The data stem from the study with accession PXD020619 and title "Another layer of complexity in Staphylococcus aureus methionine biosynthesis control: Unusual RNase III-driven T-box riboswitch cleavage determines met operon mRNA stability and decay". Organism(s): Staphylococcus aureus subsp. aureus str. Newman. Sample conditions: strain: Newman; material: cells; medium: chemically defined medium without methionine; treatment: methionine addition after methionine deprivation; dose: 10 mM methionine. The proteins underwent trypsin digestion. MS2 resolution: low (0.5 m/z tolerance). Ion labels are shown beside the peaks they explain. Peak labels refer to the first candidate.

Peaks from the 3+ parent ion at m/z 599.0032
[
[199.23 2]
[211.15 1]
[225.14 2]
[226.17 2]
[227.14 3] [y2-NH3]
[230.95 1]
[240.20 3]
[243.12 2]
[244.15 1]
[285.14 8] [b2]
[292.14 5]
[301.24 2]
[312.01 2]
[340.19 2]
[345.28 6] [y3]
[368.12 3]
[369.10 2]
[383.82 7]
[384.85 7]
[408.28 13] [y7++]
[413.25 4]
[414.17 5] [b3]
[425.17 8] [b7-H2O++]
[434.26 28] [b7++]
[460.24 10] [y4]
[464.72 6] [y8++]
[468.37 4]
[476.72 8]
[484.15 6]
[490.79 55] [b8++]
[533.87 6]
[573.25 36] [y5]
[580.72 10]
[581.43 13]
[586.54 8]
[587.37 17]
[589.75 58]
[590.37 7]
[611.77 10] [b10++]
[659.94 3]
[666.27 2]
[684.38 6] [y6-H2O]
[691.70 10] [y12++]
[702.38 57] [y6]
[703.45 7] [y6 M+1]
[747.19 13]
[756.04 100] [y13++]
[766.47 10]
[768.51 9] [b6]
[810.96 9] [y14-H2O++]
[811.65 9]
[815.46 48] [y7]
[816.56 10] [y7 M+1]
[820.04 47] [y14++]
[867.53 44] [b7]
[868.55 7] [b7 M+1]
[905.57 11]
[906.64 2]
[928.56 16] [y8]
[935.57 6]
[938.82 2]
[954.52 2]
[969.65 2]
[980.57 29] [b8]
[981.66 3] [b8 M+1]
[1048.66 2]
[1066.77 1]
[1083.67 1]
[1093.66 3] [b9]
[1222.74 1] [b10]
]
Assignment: [+57.0215]-VQERPTVIIELDTPK - more likely than not, 80%
Measured neutral mass: 1793.988 Da